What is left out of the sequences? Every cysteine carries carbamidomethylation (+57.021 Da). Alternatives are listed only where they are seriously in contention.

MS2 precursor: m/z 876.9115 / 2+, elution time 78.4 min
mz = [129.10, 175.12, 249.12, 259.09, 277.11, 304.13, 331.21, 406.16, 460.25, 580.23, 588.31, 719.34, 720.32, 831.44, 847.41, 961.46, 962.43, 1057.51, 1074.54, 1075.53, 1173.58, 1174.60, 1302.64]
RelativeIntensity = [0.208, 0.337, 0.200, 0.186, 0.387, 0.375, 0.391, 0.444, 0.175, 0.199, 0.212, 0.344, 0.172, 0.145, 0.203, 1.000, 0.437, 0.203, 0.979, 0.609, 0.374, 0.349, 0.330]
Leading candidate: SSFEEVLNQMQEGVR
Estimated confidence: 99%
Not ruled out: none
Chemical formula: C73H117N21O27S | Theoretical neutral mass: 1751.8148 Da | Explained intensity: 70% | Backbone bonds with an ion: 10 of 14 | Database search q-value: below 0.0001 | Protein: Threonine dehydratase (SP_0454, A0A0H2UNT1) | Residues: 410-424 | Species: Streptococcus pneumoniae | Neutral mass: 1751.808 Da
Matched peaks: [(175.12, "y1"), (259.09, "EE internal"), (304.13, "b3-H2O"), (331.21, "y3"), (406.16, "FEE internal"), (460.25, "y4"), (580.23, "b5"), (588.31, "y5"), (719.34, "y6"), (847.41, "y7"), (961.46, "y8"), (1057.51, "y9-NH3"), (1074.54, "y9"), (1173.58, "y10"), (1302.64, "y11")]

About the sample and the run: Sample species: Streptococcus pneumoniae TIGR4. Experimental condition: strain: TIGR4; material: purified 70S ribosome; genotype: wild type; extract: in-gel trypsin digest, three gel slices. The enzyme used for digestion was trypsin. For these measurements the instrument was Q Exactive HF.